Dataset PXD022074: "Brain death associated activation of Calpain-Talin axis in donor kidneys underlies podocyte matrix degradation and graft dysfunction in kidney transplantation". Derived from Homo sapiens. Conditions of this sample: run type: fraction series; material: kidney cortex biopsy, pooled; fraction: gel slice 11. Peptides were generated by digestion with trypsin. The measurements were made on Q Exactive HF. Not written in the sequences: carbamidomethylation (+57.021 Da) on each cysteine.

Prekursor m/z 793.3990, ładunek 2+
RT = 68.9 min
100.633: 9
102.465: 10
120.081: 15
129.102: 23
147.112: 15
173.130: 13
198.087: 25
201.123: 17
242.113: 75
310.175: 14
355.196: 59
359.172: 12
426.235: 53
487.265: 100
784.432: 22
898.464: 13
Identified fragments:
| m/z | ion |
|---|---|
| 129.102 | y1-H2O |
| 147.112 | y1 |
| 201.123 | int(SL) |
| 242.113 | b2 |
| 355.196 | b3 |
| 426.235 | b4 |
| 487.265 | y4 |
| 784.432 | y7 |
First choice: [+26.0157]-TNLAMMNPSLPGWK
Assignment confidence: 90%
Monoisotopic mass: 1584.7793 Da | Precursor error: +2.6 ppm | Explained intensity: 76% | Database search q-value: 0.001 | Source protein: Phosphoenolpyruvate carboxykinase, cytosolic [GTP] (PCK1, P35558) | Location: 291-304 | Protein's organism: Homo sapiens | Neutral mass: 1584.783 Da | Stretches of unproven order: T1-N2, M5-N7, P8-L10, P11-W13